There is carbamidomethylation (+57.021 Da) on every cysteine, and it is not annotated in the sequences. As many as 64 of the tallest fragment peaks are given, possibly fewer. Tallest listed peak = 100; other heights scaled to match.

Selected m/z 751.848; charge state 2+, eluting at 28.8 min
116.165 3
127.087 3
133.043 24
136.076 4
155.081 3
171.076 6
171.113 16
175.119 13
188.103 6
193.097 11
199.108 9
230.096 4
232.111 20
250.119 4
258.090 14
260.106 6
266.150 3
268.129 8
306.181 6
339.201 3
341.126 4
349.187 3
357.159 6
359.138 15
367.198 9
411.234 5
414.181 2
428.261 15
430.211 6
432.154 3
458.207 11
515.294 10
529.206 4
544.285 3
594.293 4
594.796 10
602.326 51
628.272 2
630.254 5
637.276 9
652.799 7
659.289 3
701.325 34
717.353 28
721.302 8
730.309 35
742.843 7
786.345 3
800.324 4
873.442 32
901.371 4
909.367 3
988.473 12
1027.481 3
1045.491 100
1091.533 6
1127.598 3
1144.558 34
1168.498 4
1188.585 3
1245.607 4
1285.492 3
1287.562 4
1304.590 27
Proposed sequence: TPCVGDK[Formyl]DSSPGVR
Estimated confidence: 90%
Other candidates: -
Elemental formula: C60H99N19O24S
Matched intensity: 76%
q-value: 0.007
From protein: Aggrecan core protein (ACAN, P16112)
Protein positions: 543-556
Species: Homo sapiens
Order not fixed by the main ion series: P11-V13
Identified fragments:
116.165 3 ?
127.087 3 internal-PG-CO
133.043 24 imm(C(cam))
136.076 4 ?
155.081 3 internal-PG
171.076 6 ?
171.113 16 a2
175.119 13 y1
188.103 6 ?
193.097 11 ?
199.108 9 b2
230.096 4 internal-PC-CO
232.111 20 internal-CV-CO
250.119 4 ?
258.090 14 internal-PC
260.106 6 internal-CV
266.150 3 ?
268.129 8 ?
306.181 6 ?
339.201 3 ?
341.126 4 b3-H2O
349.187 3 ?
357.159 6 internal-PCV
359.138 15 b3
367.198 9 ?
411.234 5 y4-NH3
414.181 2 internal-PCVG
428.261 15 y4
430.211 6 a4
432.154 3 internal-CVGD
458.207 11 b4
515.294 10 y5
529.206 4 internal-PCVGD
544.285 3 ?
594.293 4 ?
594.796 10 ?
602.326 51 y6
628.272 2 ?
630.254 5 b6
637.276 9 ?
652.799 7 y12^2
659.289 3 ?
701.325 34 y13^2
717.353 28 y7
721.302 8 ?
730.309 35 ?
742.843 7 p-H2O^2
786.345 3 b7
800.324 4 ?
873.442 32 y8
901.371 4 b8
909.367 3 ?
988.473 12 y9
1027.481 3 y10-H2O
1045.491 100 y10
1091.533 6 ?
1127.598 3 ?
1144.558 34 y11
1168.498 4 ?
1188.585 3 ?
1245.607 4 ?
1285.492 3 ?
1287.562 4 y12-NH3
1304.590 27 y12

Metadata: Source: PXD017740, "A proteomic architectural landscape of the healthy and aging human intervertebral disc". Material from Homo sapiens was analysed. Sample details: material: intervertebral disc; extract: 4M guanidine hydrochloride extract, tryptic peptides; fraction: high pH reversed-phase fraction 2. Proteolytic enzyme: trypsin. Instrument and fragmentation method: Orbitrap Fusion Lumos, HCD.